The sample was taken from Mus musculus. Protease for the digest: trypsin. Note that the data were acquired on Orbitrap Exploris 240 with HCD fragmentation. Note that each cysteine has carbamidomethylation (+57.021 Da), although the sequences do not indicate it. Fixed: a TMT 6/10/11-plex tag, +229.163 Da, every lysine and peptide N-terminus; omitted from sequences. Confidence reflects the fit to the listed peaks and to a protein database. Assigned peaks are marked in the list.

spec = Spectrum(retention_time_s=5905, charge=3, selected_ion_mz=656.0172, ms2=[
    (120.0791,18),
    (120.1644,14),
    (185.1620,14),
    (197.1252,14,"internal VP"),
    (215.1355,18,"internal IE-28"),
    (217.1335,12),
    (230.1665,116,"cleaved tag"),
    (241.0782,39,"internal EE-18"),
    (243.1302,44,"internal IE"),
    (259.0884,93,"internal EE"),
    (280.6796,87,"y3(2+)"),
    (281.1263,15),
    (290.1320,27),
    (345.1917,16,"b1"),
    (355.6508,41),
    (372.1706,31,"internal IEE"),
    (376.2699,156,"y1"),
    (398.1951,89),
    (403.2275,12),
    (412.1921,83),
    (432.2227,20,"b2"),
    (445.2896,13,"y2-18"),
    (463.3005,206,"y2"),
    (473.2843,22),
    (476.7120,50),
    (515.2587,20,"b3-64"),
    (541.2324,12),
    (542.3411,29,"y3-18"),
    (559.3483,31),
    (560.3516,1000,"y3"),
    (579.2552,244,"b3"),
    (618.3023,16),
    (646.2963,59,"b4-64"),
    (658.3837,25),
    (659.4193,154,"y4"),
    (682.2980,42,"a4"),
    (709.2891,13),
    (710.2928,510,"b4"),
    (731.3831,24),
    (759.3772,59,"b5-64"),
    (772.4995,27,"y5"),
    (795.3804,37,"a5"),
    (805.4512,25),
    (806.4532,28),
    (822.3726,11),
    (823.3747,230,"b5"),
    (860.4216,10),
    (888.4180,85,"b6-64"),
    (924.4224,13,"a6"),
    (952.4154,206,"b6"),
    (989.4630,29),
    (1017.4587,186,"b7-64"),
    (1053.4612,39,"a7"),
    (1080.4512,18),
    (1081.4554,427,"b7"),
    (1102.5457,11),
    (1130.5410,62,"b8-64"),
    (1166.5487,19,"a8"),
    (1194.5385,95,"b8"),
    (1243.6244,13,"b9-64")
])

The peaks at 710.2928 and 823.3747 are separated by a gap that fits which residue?
It works out to 113.0819, which fits leucine or isoleucine (L/I) (residue mass 113.0841).

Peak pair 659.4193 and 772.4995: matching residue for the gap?
The gap is 113.0802, which matches leucine or isoleucine (L/I), residue mass 113.0841.

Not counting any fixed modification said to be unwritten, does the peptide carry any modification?
Yes, namely oxidation on M3.

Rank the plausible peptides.
1. DSM(+15.99)MIEELLVPSK: 99%